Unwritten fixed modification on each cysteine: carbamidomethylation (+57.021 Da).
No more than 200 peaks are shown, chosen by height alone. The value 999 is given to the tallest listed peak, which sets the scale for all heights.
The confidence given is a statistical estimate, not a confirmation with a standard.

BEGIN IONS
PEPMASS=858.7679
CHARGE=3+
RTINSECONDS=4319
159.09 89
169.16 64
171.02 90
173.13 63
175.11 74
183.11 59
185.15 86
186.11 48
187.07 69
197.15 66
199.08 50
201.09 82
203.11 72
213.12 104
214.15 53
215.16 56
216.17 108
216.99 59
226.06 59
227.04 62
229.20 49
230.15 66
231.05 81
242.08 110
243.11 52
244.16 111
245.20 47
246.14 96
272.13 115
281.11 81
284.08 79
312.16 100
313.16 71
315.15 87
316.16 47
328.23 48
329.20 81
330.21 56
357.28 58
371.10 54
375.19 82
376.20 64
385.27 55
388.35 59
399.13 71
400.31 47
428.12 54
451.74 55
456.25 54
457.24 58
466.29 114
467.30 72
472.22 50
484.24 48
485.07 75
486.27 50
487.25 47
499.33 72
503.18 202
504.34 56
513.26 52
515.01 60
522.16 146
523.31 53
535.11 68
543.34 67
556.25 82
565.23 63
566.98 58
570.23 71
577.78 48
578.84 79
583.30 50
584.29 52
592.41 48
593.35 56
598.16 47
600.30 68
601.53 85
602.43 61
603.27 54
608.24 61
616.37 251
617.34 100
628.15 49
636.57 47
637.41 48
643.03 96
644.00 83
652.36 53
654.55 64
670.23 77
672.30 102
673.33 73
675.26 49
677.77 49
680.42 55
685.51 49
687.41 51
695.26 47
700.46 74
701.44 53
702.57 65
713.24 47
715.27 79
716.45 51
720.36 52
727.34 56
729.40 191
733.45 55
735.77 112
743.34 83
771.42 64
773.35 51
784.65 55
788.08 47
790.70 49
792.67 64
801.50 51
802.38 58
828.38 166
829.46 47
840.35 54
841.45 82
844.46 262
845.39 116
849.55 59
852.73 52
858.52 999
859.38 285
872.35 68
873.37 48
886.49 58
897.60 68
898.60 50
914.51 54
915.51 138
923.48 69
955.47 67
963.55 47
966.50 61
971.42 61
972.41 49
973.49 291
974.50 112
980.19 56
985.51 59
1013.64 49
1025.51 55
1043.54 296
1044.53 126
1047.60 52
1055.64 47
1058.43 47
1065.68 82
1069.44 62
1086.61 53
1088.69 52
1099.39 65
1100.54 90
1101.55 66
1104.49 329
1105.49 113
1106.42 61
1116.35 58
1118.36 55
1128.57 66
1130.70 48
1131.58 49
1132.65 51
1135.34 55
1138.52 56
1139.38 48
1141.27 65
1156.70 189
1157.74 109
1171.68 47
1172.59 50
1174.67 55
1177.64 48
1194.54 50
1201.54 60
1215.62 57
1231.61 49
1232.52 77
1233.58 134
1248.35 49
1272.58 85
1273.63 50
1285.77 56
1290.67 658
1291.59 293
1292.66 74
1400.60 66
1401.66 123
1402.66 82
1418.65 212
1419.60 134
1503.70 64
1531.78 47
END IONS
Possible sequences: {"KKLETDISQIQGEMEDIIQEAR": "probable"}
Theoretical neutral mass: 2573.3007 Da | Precursor error: -7.3 ppm | Bonds covered: 17 of 21 | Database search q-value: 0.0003 | Protein: Myosin-1 (MYH1, P12882) | Neutral mass: 2573.282 Da | Residues the ladder does not order: K1-E4, D6-I7
Marked peaks: 1290.67 -> y11, 1104.49 -> y9, 1043.54 -> b9, 1291.59 -> y11 M+1, 973.49 -> y8, 844.46 -> y7, 616.37 -> y5, 1418.65 -> y12, 503.18 -> y4, 729.40 -> y6, 1156.70 -> b10, 828.38 -> b7, 915.51 -> b8, 1419.60 -> y12 M+1, 1233.58 -> y10, 1044.53 -> b9 M+1, 845.39 -> y7 M+1, 1105.49 -> y9 M+1, 974.50 -> y8 M+1, 1157.74 -> b10 M+1, 617.34 -> y5 M+1, 643.03 -> b11(2+), 246.14 -> y2, 1100.54 -> b19(2+), 375.19 -> y3, 578.84 -> b10(2+), 175.11 -> y1, 499.33 -> b4, 923.48 -> b16(2+), 600.30 -> b5, 955.47 -> y8-H2O, 504.34 -> y4 M+1, 980.19 -> b17(2+), 1025.51 -> b9-H2O, 687.41 -> a6, 801.50 -> b14(2+), 583.30 -> b5-NH3, 829.46 -> b7 M+1, 1531.78 -> y13

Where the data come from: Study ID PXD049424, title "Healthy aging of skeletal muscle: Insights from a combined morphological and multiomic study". The sample under study is from Homo sapiens. Conditions of this sample: material: skeletal muscle biopsy; clinical group: healthy (no neuromuscular disorder); extract: whole tissue protein lysate, tryptic digest. Proteolytic enzyme: trypsin. Spectra were acquired by HCD fragmentation; the instrument was Orbitrap Fusion Lumos. Fragment m/z values are accurate only to about 0.5.